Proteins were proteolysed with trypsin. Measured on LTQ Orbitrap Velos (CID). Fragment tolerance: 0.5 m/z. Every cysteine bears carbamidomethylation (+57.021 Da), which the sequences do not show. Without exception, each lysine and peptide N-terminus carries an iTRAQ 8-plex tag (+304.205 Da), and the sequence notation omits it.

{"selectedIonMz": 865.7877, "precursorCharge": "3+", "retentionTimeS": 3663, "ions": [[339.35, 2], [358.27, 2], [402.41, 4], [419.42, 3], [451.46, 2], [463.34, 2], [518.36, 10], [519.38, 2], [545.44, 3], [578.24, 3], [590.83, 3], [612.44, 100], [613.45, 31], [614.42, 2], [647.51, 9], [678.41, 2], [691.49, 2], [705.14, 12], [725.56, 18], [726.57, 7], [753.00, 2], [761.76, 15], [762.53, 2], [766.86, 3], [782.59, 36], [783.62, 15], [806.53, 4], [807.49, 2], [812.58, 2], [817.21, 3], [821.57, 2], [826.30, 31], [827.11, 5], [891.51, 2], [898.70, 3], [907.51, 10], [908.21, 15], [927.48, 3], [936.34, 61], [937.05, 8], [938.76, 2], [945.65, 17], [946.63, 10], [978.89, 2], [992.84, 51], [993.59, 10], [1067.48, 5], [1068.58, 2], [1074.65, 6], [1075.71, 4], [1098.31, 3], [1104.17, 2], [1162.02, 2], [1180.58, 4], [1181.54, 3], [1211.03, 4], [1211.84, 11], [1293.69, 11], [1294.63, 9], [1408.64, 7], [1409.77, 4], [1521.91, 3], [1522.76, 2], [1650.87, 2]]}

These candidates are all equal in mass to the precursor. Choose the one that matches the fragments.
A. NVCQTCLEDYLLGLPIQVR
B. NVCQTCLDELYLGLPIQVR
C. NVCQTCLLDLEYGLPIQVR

Candidate C: NVCQTCLLDLEYGLPIQVR. The b and y ion matches total 11 for A, 11 for B and 17 for C.

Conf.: secure, 99%
Assigned peaks:
y3 402.41
y5 612.44
y6 725.56
y7 782.59
y8 945.65
y9 1074.65
b1 419.42
b2 518.36
b3 678.41
b4 806.53
b6 1067.48
b7 1180.58
b7(2+) 590.83
b8 1293.69
b8(2+) 647.51
b9 1408.64
b9(2+) 705.14
b10 1521.91
b10(2+) 761.76
b11 1650.87
b11(2+) 826.30
b13(2+) 936.34
b14(2+) 992.84
b12-H2O(2+) 898.70
b5 or b12(2+) 907.51
b2 isotope 519.38
y5 isotope 613.45
y6 isotope 726.57
y7 isotope 783.62
b4 isotope 807.49
y8 isotope 946.63
b6 isotope 1068.58
y9 isotope 1075.71
b7 isotope 1181.54
b8 isotope 1294.63
b9 isotope 1409.77
b10 isotope 1522.76